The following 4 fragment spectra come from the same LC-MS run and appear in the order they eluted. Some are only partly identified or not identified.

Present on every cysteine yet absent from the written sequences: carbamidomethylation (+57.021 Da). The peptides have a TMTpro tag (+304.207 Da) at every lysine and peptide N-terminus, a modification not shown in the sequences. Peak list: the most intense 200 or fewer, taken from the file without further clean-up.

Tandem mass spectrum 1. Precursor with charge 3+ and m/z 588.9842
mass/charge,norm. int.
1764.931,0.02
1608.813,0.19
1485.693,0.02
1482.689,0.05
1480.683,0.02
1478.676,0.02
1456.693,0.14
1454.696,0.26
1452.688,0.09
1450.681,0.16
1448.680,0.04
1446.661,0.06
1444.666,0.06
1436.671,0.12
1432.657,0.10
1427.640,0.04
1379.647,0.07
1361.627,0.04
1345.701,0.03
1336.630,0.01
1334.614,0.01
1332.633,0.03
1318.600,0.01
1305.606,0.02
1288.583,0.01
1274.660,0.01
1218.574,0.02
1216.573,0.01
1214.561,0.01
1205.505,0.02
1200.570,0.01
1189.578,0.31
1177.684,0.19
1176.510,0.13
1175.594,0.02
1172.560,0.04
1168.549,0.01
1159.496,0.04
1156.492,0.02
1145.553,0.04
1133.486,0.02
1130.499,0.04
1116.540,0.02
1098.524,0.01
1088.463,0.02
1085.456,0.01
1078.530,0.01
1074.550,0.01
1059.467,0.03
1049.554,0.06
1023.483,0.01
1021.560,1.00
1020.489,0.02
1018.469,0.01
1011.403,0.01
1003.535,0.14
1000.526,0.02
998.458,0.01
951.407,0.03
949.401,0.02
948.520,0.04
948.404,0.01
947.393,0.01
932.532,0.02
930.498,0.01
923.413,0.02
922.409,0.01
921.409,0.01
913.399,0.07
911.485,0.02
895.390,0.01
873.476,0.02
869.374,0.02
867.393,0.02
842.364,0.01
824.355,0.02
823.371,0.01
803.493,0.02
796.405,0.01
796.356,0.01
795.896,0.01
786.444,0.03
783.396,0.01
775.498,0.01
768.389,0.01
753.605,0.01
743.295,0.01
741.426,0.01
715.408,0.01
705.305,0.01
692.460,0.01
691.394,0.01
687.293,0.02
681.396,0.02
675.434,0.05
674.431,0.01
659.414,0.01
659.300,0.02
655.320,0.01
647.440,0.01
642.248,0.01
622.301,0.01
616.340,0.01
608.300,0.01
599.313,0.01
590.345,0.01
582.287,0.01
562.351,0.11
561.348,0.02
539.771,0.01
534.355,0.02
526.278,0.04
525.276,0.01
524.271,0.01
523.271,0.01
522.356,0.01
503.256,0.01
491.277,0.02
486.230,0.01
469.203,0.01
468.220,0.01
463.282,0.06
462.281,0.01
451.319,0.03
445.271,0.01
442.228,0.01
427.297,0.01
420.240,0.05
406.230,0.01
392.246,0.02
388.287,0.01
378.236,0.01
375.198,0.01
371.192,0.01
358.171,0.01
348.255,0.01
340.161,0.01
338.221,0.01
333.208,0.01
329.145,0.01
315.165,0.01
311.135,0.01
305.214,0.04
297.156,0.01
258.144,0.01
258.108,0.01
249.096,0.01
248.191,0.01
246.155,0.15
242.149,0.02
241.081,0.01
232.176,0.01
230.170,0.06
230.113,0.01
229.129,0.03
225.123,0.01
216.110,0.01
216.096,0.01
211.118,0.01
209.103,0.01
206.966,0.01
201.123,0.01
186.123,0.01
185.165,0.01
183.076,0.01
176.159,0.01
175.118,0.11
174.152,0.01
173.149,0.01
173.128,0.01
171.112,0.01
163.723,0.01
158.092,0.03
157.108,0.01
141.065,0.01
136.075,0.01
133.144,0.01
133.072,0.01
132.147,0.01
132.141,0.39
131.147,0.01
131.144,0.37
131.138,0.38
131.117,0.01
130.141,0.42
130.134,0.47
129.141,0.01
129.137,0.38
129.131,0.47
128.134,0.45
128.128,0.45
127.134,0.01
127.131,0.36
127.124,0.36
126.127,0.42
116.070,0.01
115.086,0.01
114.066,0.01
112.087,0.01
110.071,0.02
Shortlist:
  DAVTYTEHAK with a sodium ion in place of a proton (+21.982 Da) (unlocalised), 40%
Precursor neutral mass: 1763.931 Da
Matched peaks: 451.32 is y1; 522.36 is y2; 659.41 is y3; 911.49 is y5; 1074.55 is y6; 1175.59 is y7; 1274.66 is y8; 1345.70 is y9; 420.24 is b1; 491.28 is b2; 691.39 is b4; 622.30 is b8(2+); 392.25 is a1; 463.28 is a2; 562.35 is a3; 1764.93 is precursor; 110.07 is immonium H; 136.08 is immonium Y; 305.21 is cleaved tag; 126.13 is reporter; 127.12 is reporter; 127.13 is reporter; 127.13 is reporter; 128.13 is reporter; 128.13 is reporter; 129.13 is reporter; 129.14 is reporter; 129.14 is reporter; 130.13 is reporter; 130.14 is reporter; 131.14 is reporter; 131.14 is reporter; 131.15 is reporter; 132.14 is reporter; 132.15 is reporter; 133.14 is reporter

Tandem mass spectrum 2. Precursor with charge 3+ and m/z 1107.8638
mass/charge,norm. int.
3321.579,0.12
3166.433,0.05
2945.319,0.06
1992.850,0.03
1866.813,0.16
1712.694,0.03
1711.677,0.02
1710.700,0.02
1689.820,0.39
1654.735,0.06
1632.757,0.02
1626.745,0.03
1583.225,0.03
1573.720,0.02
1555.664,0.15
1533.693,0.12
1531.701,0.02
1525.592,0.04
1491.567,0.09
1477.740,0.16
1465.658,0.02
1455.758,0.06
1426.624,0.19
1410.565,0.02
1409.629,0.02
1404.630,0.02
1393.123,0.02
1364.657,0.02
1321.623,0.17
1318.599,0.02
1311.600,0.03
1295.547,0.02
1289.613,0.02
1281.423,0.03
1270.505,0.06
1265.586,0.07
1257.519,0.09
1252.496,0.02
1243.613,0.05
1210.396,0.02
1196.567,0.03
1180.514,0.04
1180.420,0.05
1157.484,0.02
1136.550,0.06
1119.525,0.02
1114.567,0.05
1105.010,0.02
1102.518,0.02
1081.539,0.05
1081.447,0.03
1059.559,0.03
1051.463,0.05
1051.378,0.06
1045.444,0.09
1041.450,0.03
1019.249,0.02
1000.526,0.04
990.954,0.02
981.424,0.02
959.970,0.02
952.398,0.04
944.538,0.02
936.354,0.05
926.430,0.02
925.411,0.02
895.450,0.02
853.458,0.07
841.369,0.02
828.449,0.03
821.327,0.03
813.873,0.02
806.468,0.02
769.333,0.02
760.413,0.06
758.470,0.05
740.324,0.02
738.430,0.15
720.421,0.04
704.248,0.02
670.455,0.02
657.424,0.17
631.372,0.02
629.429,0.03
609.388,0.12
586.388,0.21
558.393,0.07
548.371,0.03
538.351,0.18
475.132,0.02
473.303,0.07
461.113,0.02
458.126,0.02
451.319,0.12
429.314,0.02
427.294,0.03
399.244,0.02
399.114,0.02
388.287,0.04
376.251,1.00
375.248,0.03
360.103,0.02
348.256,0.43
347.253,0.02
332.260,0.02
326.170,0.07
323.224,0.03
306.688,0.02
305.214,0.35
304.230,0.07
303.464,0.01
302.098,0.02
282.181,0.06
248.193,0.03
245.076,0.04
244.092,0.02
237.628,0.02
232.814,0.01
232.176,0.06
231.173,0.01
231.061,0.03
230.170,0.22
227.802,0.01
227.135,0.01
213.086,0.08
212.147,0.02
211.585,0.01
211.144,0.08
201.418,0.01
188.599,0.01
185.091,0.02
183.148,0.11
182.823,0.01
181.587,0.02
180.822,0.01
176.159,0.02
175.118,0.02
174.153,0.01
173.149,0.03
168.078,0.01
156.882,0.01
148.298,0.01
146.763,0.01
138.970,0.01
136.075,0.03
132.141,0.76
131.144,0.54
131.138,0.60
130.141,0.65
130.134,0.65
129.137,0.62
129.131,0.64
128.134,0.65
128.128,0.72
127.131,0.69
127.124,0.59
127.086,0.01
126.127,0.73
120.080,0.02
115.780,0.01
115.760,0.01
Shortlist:
  APLATGEDDDDEVPDLVENFDEASK and a sodium ion in place of a proton (+21.982 Da), position not fixed by the fragments, 90%
Precursor neutral mass: 3320.570 Da
Matched peaks: 451.32 is y1; 538.35 is y2; 609.39 is y3; 738.43 is y4; 853.46 is y5; 1000.53 is y6; 1114.57 is y7; 1243.61 is y8; 1455.76 is y10; 376.25 is b1; 473.30 is b2; 586.39 is b3; 657.42 is b4; 758.47 is b5; 944.54 is b7; 1081.54 is b8; 1196.57 is b9; 1311.60 is b10; 1426.62 is b11; 1555.66 is b12; 1654.74 is b13; 1866.81 is b15; 720.42 is y4-H2O; 1180.51 is y18-H2O(2+); 348.26 is a1; 558.39 is a3; 629.43 is a4; 1626.75 is a13; 3321.58 is precursor; 183.15 is int PL-CO; 185.09 is int PD-CO; 211.14 is int PL; 213.09 is int PD; 231.06 is int DD; 244.09 is int EN; 245.08 is int DE; 282.18 is int PLA; 326.17 is int EVP; 360.10 is int DDE; 475.13 is int DDDE; 120.08 is immonium F; 305.21 is cleaved tag; 126.13 is reporter; 127.12 is reporter; 127.13 is reporter; 128.13 is reporter; 128.13 is reporter; 129.13 is reporter; 129.14 is reporter; 130.13 is reporter; 130.14 is reporter; 131.14 is reporter; 131.14 is reporter; 132.14 is reporter; 212.15 is int PL isotope

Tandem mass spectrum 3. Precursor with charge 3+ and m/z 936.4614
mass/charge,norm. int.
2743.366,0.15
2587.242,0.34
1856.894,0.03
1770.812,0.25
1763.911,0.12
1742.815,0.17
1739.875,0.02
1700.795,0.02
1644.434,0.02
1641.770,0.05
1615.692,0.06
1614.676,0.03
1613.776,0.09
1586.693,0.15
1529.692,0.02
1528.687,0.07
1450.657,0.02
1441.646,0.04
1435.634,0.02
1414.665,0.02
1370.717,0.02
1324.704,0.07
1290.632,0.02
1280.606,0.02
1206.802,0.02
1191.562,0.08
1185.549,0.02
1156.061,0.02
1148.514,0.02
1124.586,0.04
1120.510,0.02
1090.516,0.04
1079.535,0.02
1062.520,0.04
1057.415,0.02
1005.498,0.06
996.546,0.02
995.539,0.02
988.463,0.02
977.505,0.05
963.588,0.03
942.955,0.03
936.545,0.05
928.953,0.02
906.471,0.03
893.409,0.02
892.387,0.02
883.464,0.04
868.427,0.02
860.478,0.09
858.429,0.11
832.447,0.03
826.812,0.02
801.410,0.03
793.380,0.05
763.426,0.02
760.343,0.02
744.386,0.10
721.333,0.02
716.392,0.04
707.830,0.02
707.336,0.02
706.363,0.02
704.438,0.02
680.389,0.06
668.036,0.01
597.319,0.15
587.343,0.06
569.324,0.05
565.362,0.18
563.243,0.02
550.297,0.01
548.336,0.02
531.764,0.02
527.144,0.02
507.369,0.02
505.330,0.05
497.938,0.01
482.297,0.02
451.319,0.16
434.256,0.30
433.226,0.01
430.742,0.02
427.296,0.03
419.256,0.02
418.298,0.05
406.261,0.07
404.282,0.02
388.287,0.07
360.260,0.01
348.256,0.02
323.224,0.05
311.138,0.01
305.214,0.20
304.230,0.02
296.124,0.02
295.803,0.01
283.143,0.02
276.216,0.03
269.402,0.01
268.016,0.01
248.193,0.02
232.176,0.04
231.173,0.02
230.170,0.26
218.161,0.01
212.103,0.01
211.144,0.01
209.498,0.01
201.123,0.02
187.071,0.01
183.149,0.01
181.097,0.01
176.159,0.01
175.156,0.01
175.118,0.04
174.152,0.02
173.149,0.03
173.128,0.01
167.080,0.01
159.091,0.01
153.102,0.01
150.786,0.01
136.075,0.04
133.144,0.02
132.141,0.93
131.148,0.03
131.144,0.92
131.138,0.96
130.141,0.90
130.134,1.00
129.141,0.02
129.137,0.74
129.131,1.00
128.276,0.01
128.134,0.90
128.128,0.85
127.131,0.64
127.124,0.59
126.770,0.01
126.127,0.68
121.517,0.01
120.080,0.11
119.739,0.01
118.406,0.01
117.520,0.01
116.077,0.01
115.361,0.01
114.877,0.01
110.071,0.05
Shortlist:
  EYFGGFGEVESIELPM[Oxidation]DNK and a sodium ion in place of a proton (+21.982 Da), position not fixed by the fragments, 70%
  EYFGGFGEVESIELP[Oxidation]MDNK with a sodium ion in place of a proton (+21.982 Da) (unlocalised), 20%
The fragments leave the site open.
Precursor neutral mass: 2806.362 Da
Matched peaks (first sequence): 451.32 is y1; 565.36 is y2; 680.39 is y3; 434.26 is b1; 597.32 is b2; 744.39 is b3; 801.41 is b4; 858.43 is b5; 1005.50 is b6; 1062.52 is b7; 1191.56 is b8; 1290.63 is b9; 1441.65 is b10; 1528.69 is b11; 1641.77 is b12; 1770.81 is b13; 548.34 is y2-NH3; 763.43 is y4-CH4SO; 860.48 is y5-CH4SO; 906.47 is y5-H2O; 406.26 is a1; 569.32 is a2; 716.39 is a3; 977.51 is a6; 1613.78 is a12; 1742.82 is a13; 120.08 is immonium F; 136.08 is immonium Y; 305.21 is cleaved tag; 126.13 is reporter; 127.12 is reporter; 127.13 is reporter; 128.13 is reporter; 128.13 is reporter; 129.13 is reporter; 129.14 is reporter; 129.14 is reporter; 130.13 is reporter; 130.14 is reporter; 131.14 is reporter; 131.14 is reporter; 131.15 is reporter; 132.14 is reporter; 133.14 is reporter; 1529.69 is b11 isotope

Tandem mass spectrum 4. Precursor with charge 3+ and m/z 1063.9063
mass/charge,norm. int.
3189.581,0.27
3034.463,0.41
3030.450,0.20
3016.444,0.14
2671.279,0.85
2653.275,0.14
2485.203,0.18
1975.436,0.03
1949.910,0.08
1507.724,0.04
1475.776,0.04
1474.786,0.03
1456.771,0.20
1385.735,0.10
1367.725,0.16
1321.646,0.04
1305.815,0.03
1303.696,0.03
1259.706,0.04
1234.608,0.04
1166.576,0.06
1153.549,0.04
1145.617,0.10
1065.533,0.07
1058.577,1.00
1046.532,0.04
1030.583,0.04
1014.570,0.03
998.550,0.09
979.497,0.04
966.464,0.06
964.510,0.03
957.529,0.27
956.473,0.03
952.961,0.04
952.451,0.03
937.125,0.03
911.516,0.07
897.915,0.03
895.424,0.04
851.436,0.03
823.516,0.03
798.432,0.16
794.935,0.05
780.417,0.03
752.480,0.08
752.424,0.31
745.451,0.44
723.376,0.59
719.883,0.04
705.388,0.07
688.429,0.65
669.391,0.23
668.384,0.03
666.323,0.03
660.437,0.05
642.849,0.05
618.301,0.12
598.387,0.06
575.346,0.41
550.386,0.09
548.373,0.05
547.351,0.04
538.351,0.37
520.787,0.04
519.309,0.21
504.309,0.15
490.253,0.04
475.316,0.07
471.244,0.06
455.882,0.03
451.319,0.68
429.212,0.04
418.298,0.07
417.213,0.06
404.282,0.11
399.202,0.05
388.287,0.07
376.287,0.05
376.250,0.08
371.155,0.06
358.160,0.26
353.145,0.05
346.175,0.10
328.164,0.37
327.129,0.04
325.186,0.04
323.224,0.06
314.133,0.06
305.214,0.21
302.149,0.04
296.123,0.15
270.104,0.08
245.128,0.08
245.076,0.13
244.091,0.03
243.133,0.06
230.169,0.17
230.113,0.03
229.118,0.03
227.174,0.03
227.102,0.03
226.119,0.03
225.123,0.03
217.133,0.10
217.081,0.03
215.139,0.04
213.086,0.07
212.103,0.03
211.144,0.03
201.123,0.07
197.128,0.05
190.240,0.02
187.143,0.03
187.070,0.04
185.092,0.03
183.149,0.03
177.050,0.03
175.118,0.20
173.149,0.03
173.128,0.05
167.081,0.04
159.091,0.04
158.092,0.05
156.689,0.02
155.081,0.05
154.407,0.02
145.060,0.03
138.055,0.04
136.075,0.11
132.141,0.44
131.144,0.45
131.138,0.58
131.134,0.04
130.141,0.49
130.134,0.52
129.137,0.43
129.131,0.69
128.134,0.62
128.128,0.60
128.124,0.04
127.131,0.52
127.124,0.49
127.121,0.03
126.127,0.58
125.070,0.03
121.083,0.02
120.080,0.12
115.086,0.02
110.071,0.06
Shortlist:
  AQALGPDTPFTAIAGSEIFSLEMSK, 99%
Monoisotopic mass: 3188.6924 Da
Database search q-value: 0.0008
Precursor neutral mass: 3188.697 Da
Specificity: one end was not made by the enzyme
Order not shown by the fragments: P6-D7, P9-A12, I13-I18
Matched peaks: 451.32 is y1; 538.35 is y2; 669.39 is y3; 798.43 is y4; 911.52 is y5; 998.55 is y6; 1145.62 is y7; 376.25 is b1; 504.31 is b2; 575.35 is b3; 688.43 is b4; 745.45 is b5; 957.53 is b7; 1058.58 is b8; 1474.79 is b12; 780.42 is y4-H2O; 1385.74 is b11-H2O; 1456.77 is b12-H2O; 547.35 is a3; 660.44 is a4; 1030.58 is a8; 296.12 is int PDT-H2O; 314.13 is int PDT; 328.16 is int TPF-H2O; 346.18 is int TPF; 371.16 is int GPDT; 417.21 is int PFTA; 120.08 is immonium F; 305.21 is cleaved tag; 126.13 is reporter; 127.12 is reporter; 127.12 is reporter; 127.13 is reporter; 128.12 is reporter; 128.13 is reporter; 128.13 is reporter; 129.13 is reporter; 129.14 is reporter; 130.13 is reporter; 130.14 is reporter; 131.13 is reporter; 131.14 is reporter; 131.14 is reporter; 132.14 is reporter; 121.08 is immonium F isotope

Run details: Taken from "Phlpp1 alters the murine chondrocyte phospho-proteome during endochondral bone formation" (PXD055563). The sample was obtained from Mus musculus. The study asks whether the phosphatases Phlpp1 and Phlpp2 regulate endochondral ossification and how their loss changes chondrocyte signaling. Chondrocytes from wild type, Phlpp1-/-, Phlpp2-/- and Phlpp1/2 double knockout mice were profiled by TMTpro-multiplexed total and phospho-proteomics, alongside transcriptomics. Sample conditions: material: chondrocytes; extract: total protein (unenriched); fraction: 10. The protein sample was treated with trypsin for digestion. MS instrument: Orbitrap Fusion Lumos.